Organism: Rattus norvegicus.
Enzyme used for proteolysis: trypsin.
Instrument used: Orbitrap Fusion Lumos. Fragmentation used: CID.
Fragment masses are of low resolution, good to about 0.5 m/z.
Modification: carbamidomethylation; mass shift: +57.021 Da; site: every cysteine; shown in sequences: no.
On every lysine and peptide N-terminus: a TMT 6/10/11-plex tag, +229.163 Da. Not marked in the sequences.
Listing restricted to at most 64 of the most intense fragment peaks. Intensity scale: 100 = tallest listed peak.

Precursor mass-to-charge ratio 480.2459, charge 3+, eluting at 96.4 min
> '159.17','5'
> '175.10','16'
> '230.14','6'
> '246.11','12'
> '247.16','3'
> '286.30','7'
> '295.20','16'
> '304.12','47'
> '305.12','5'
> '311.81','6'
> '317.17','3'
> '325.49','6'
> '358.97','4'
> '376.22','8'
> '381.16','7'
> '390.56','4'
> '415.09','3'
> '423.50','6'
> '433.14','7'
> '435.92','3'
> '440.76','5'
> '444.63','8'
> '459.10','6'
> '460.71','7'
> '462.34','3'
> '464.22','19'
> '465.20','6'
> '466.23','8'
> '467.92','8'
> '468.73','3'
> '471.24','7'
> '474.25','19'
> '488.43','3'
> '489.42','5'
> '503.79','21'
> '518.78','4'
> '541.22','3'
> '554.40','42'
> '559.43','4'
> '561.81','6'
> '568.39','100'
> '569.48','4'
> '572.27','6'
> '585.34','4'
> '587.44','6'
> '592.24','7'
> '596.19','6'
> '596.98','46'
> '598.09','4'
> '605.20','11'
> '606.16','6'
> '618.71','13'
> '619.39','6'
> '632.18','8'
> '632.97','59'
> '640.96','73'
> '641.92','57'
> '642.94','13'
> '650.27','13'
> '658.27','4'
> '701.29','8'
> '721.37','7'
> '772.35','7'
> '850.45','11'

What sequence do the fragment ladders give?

A neutral mass of 1437.716 Da follows from the precursor at m/z 480.2459 with charge 3+.

With water plus a proton (19.018) as the starting point, the y ladder from the C-terminus reads:
y1 175.10: +156.08 = R
y2 304.12: +129.02 = E
y3 433.14: +129.02 = E
Mass difference, last y ion to MH+: 1005.58 = an open gap

The b ions, taken from the N-terminus, build up from a proton (1.007):
b1 317.17: +316.16 = S with the terminal +229.16
b2 464.22: +147.05 = F
b3 650.27: +186.05 = W
b4 721.37: +71.10 = A
b5 850.45: +129.08 = E

The complement of y 433.14 lies 156.14 from b 850.45: R

The match is the peptide SFWAEREER. Its calculated mass is 1437.720 Da.

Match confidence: 0.99
Assignments:
- 175.10: y1
- 295.20: y4++
- 304.12: y2
- 317.17: b1
- 433.14: y3
- 464.22: b2
- 465.20: b2 M+1
- 474.25: precursor-H2O+++
- 503.79: b6++
- 561.81: y8++
- 568.39: b7++
- 632.97: b8++
- 650.27: b3
- 701.29: y5-NH3
- 721.37: b4
- 850.45: b5